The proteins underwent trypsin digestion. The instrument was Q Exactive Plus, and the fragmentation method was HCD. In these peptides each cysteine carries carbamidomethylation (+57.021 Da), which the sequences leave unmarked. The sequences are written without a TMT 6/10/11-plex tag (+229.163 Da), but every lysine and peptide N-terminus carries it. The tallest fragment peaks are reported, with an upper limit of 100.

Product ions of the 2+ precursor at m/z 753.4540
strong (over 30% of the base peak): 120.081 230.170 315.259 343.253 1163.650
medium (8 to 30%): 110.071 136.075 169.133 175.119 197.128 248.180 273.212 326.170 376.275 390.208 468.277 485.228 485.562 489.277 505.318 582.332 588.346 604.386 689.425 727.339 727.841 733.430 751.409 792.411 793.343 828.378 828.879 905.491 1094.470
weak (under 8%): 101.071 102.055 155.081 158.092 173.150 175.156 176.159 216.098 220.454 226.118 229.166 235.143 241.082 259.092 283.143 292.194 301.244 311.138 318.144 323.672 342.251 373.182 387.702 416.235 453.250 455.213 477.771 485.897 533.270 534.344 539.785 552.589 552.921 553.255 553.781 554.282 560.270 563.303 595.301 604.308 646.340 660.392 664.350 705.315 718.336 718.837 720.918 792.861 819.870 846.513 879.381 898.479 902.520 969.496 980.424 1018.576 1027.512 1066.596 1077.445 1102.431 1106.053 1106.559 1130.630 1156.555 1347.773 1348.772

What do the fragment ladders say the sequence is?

Converting the precursor at m/z 753.4540 (2+) to neutral mass gives 1504.893 Da.

y series, C-terminal residue first, counted from water plus a proton (19.018):
y1 376.275: +357.257 = K(+229.16)
y2 505.318: +129.043 = E
y3 604.386: +99.068 = V
y4 733.430: +129.044 = E
y5 846.513: +113.083 = L/I
y7 1066.596: +220.083 = a gap (could be G + Y, in either order)
y8 1163.650: +97.054 = P
Delta (MH+ - last y): 342.25 = L/I with the terminal +229.16

From the N-terminus, the b series, with one proton (1.007) as its origin:
b1 343.253: +342.246 = L/I with the terminal +229.16
b ion 660.392: +317.139 = a gap (could be M + W, in either order)
b ion 902.520: +242.128 = a gap (could be E + L/I, in either order)
b ion 1130.630: +228.110 = a gap (could be D + L/I, or E + V, or M + P, in either order)
MH+ - H2O - last b ion: 357.26 = K(+229.16)

From these steps alone: LP[gap 220.083]LEVEK. L = Leu or Ile.

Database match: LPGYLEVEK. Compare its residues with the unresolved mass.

GY accounts for the 220.083 gap (calc. 220.085).
Total: 1504.891 Da calculated, 1504.893 Da from the precursor.

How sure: almost certain
Ions assigned:
- immonium E, 102.055
- immonium Y, 136.075
- tag ion, 230.170
- a1, 315.259
- internal-PGY, 318.144
- b1, 343.253
- y1, 376.275
- y2, 505.318
- internal-PGYLE, 560.270
- y8^2, 582.332
- y3, 604.386
- b4, 660.392
- y4, 733.430
- y5, 846.513
- b6, 902.520
- y7, 1066.596
- b8, 1130.630
- y8, 1163.650